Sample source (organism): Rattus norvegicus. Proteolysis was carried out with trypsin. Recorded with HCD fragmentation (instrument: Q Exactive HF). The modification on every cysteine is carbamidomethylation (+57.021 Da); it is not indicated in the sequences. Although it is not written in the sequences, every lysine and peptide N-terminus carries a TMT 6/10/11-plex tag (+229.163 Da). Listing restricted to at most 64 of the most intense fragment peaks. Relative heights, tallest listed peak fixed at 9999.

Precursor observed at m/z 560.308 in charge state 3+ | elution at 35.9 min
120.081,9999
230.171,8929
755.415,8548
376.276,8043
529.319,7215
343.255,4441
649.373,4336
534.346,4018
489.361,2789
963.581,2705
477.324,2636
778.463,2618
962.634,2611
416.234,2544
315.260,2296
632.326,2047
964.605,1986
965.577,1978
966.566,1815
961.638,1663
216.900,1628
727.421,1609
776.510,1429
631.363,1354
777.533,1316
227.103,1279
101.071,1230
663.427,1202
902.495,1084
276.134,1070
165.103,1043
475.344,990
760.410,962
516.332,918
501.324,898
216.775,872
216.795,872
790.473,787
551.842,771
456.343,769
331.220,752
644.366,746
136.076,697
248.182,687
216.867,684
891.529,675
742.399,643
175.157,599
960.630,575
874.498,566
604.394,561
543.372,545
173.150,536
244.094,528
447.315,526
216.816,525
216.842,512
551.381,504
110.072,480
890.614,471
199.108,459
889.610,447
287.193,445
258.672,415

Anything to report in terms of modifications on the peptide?
No, there is none to report.

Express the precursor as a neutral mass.
From (m/z − 1.00728) × 3 we get 1677.902 Da.

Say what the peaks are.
{"imm(Q)": 101.071, "imm(F)": 120.081, "internal-PE-CO": 199.108, "internal-PE": 227.103, "intact tag": 230.171, "internal-QD": 244.094, "y3-H2O²⁺": 258.672, "internal-FQ": 276.134, "b1": 287.193, "y1": 376.276, "b2": 416.234, "y2": 477.324, "a3": 501.324, "y3-H2O": 516.332, "b3": 529.319, "y3": 534.346, "y4-H2O": 631.363, "y4": 649.373, "a5": 727.421, "b5": 755.415, "y5-NH3": 760.410}

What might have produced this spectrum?
GELPEFQDGTK
Assignment confidence: high, 99%
Runners-up: none found

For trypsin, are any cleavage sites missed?
Missed sites: 0.

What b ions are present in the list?
b1, b2, b3 and b5.

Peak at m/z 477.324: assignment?
The signal at m/z 477.324 corresponds to y2, namely the last 2 residues (TK), charge 1+.